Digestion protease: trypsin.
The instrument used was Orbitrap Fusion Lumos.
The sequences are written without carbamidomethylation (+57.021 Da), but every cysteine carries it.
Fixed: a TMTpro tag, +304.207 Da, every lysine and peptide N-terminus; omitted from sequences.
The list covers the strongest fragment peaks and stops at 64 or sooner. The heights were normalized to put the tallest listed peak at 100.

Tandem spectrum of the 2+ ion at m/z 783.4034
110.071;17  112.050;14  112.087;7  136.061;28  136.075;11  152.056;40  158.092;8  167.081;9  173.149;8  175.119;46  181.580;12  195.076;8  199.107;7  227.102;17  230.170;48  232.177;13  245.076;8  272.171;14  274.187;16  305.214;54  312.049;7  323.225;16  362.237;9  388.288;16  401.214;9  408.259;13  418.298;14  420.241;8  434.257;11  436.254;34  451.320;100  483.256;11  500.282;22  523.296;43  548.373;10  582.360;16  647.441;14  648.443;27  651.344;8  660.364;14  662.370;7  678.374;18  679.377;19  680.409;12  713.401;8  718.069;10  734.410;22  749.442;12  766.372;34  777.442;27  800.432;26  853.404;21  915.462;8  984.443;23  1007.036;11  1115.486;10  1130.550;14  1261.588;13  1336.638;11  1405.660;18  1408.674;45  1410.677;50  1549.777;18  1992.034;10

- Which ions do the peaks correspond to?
  451.32 → y(1)
582.36 → y(2)
713.40 → y(3)
800.43 → y(4)
915.46 → y(5)
1130.55 → y(7)
436.25 → b(1)
651.34 → b(3)
766.37 → b(4)
853.40 → b(5)
984.44 → b(6)
1115.49 → b(7)
408.26 → a(1)
305.21 → whole tag

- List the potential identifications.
  MSQDSMMK
Chance of being right: 99%

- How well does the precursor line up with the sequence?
  The computed m/z is 783.4027; the error is therefore +0.9 ppm.

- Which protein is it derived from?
  Disabled homolog 2 (Dab2, P98078), residues 68 to 75.

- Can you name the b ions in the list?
  b1, b3, b4, b5, b6 and b7.